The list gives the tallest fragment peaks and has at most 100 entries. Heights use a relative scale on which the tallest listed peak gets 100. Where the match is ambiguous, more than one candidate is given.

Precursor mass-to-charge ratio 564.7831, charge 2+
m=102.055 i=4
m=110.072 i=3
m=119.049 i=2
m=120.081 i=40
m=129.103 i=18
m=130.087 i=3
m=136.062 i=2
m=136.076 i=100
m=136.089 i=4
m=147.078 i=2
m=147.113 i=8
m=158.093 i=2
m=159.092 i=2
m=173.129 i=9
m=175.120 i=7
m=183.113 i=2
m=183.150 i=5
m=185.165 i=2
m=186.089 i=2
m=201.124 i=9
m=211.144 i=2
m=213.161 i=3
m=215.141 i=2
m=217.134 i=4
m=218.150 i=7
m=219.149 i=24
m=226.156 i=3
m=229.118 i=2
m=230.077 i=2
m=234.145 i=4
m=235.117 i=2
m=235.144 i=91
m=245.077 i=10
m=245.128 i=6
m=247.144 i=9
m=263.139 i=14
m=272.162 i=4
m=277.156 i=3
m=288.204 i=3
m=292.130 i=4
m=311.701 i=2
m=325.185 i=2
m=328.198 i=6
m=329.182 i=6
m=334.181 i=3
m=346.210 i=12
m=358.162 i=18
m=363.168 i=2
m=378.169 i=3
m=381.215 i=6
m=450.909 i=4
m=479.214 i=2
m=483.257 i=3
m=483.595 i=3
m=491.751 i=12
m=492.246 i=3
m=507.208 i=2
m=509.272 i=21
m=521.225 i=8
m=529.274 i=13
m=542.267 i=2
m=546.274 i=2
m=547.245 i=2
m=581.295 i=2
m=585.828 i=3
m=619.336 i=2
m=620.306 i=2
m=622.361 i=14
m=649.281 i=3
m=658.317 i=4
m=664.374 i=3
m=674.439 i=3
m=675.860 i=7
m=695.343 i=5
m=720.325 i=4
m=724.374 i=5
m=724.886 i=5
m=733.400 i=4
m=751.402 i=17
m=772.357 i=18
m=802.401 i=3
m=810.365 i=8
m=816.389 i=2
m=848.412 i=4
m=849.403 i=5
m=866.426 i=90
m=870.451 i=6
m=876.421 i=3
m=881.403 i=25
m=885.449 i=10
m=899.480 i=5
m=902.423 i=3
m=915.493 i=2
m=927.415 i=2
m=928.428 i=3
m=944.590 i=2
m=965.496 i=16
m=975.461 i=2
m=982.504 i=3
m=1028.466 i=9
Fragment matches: 147.113 -> y1 +K, 218.150 -> y2 +A, 346.210 -> y3 +Q, 509.272 -> y4 +Y, 622.361 -> y5 +L, 751.402 -> y6 +E, 866.426 -> y7 +D, 965.496 -> y8 +V, 483.257 -> y8++, 263.139 -> b2 +YV, 378.169 -> b3 +D, 507.208 -> b4 +E, 129.103 -> y1-H2O, 130.087 -> y1-NH3, 201.124 -> y2-NH3, 328.198 -> y3-H2O, 329.182 -> y3-NH3, 492.246 -> y4-NH3, 733.400 -> y6-H2O, 848.412 -> y7-H2O, 849.403 -> y7-NH3, 245.128 -> b2-H2O, 235.144 -> a2, 479.214 -> a4, 245.077 -> int. DE, 277.156 -> int. LY, 292.130 -> int. YQ, 358.162 -> int. DEL, 363.168 -> int. YQA, 521.225 -> int. DELY, 102.055 -> immonium E, 136.076 -> immonium Y
Match: YVDELYQAK
Chance of being right: 0.99
PTMs: none; Explained intensity: 59%; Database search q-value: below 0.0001; From protein: Uncharacterized protein (Celly_2077, F0REC3); Protein positions: 386-394; Precursor neutral mass: 1127.552 Da

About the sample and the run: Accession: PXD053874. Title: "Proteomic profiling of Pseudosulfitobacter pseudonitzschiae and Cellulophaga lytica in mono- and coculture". The study's record names Cellulophaga lytica and Pseudosulfitobacter pseudonitzschiae. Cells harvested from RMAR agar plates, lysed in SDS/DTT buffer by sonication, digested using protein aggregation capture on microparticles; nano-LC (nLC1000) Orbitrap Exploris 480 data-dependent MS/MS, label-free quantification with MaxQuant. The sample: material: cells from agar colonies; medium: RMAR agar (1.2% agar). Protein cleavage by trypsin. Instrument: Orbitrap Exploris 480 (fragmentation by HCD).